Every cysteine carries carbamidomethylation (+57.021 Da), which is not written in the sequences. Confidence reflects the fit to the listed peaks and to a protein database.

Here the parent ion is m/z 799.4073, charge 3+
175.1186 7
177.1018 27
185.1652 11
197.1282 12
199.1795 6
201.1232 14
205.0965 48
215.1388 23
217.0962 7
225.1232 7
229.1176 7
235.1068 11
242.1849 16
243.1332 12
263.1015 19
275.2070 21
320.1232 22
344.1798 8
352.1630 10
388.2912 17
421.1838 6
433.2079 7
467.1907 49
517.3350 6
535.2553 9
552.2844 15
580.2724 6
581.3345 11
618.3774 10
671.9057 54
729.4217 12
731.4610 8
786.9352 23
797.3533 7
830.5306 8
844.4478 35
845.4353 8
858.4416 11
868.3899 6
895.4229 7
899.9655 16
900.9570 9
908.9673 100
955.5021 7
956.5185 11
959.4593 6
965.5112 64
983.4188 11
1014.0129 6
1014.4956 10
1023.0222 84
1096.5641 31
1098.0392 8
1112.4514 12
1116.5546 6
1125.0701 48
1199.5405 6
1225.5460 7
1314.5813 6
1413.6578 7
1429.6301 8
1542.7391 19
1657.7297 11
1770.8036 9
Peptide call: FGFDIEDDDIRNEVLTELKK
Conf.: 99%
Alternative assignments: none close
Precursor error: +3.9 ppm | Matched intensity: 80% | Cleavages seen: 15 of 19 | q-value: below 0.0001 | Protein match: Phosphoglycolate phosphatase (BATR1942_20735, A0ABM5M4H1) | Species: Bacillus atrophaeus | Precursor neutral mass: 2395.200 Da | Residues whose order the peaks leave open: I10-E13
Identified fragments:
m/z 177.1018: a2
m/z 197.1282: int LT-H2O
m/z 201.1232: int DI-CO
m/z 205.0965: b2
m/z 215.1388: int LT
m/z 225.1232: int IE-H2O
m/z 229.1176: int DI
m/z 235.1068: int FD-CO
m/z 242.1849: int LK
m/z 243.1332: int IE
m/z 263.1015: int FD
m/z 275.2070: y2
m/z 320.1232: int GFD
m/z 344.1798: int LTE
m/z 352.1630: b3
m/z 388.2912: y3
m/z 433.2079: int GFDI
m/z 467.1907: b4
m/z 517.3350: y4
m/z 552.2844: a5
m/z 580.2724: b5
m/z 618.3774: y5
m/z 671.9057: y11^2
m/z 729.4217: y12^2
m/z 731.4610: y6
m/z 786.9352: y13^2
m/z 830.5306: y7
m/z 844.4478: y14^2
m/z 899.9655: y15-H2O^2
m/z 908.9673: y15^2
m/z 956.5185: y16-H2O^2
m/z 965.5112: y16^2
m/z 1014.0129: y17-H2O^2
m/z 1014.4956: y17-NH3^2
m/z 1023.0222: y17^2
m/z 1096.5641: y18^2
m/z 1116.5546: b19-H2O^2
m/z 1125.0701: y19^2

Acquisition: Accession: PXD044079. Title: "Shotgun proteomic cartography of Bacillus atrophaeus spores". Source species: Bacillus atrophaeus ATCC 9372. Sample details: strain: ATCC 9372; material: spores; extract: SDS-PAGE single band, trypsin digest. The proteins were cleaved with trypsin. MS/MS acquired on Q Exactive HF.